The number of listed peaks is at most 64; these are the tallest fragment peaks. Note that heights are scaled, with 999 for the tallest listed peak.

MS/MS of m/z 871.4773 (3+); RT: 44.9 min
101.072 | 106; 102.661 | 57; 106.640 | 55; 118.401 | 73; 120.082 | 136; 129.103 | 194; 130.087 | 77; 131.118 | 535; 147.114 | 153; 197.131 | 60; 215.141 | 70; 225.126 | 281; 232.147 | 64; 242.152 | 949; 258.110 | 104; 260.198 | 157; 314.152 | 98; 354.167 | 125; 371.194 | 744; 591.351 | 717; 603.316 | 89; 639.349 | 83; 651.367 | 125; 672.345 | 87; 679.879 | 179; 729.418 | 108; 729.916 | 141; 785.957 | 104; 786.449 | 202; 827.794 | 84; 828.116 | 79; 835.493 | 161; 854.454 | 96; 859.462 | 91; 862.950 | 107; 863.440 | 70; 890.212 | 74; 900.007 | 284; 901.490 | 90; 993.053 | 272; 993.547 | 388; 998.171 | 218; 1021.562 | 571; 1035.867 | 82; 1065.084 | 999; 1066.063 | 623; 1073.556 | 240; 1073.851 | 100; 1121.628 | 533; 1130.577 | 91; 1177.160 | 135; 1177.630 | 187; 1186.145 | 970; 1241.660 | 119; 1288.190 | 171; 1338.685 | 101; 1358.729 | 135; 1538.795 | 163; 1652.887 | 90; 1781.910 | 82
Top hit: LQELSGWEVLVGPRESAGIPSFLK, probability 0.99
Precursor mass error: +3.5 ppm | Share of listed intensity explained: 68% | Bonds covered: 14 of 23 | Measured neutral mass: 2611.410 Da | Order taken from the database: L1-Q2, P13-I19, P20-F22
Identified fragments:
  147.11 y1
  260.20 y2
  591.35 y5
  651.37 y12 2+
  1358.73 y13
  679.88 y13 2+
  729.42 y14 2+
  785.96 y15 2+
  835.49 y16 2+
  900.01 y17 2+
  993.05 y18 2+
  1021.56 y19 2+
  1065.08 y20 2+
  1121.63 y21 2+
  1186.15 y22 2+
  242.15 b2
  371.19 b3
  129.10 y1-H2O
  130.09 y1-NH3
  1177.63 y22-NH3 2+
  1241.66 y23-NH3 2+
  225.13 b2-NH3
  354.17 b3-NH3
  258.11 internal QE
  101.07 immonium Q
  120.08 immonium F
  729.92 y14 2+ 13C
  993.55 y18 2+ 13C

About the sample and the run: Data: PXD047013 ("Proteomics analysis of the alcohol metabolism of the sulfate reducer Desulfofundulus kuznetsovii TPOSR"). Organism of origin: Desulfofundulus sp. TPOSR. Sample details: strain: TPOSR (DSM 110707); genome: GCF_011393055.1; material: cells; treatment: lactate (20 mM) as electron donor; time: mid-exponential phase. The sample was digested using trypsin. Instrument and fragmentation method: Orbitrap Exploris 480, HCD.